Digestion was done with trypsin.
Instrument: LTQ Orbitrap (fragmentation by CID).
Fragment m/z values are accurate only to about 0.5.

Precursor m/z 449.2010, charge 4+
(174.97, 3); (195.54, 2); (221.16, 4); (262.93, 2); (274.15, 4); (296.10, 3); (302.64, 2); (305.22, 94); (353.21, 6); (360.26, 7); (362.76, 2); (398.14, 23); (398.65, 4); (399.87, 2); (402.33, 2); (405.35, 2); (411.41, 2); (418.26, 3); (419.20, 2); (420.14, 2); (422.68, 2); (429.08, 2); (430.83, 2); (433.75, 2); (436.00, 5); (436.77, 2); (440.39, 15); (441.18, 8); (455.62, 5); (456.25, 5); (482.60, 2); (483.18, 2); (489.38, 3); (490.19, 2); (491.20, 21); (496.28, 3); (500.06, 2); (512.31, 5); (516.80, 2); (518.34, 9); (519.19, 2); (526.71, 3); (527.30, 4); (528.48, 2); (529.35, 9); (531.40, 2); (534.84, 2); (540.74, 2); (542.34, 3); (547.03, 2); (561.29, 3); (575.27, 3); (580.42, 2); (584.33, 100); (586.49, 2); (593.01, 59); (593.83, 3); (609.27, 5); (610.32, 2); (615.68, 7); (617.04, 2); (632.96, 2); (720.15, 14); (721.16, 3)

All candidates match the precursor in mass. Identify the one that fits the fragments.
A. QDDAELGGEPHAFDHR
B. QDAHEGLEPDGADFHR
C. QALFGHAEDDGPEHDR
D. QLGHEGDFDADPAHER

D = QLGHEGDFDADPAHER.

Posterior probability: 0.99
What each peak is: 174.97: y1, 305.22: y5++, 398.14: y7++, 491.20: b9-H2O++, 512.31: y4, 518.34: y14+++, 529.35: y9++, 584.33: b11-H2O++, 593.01: b11++, 609.27: y5, 610.32: y5 13C, 720.15: b7-NH3, 721.16: b7-NH3 13C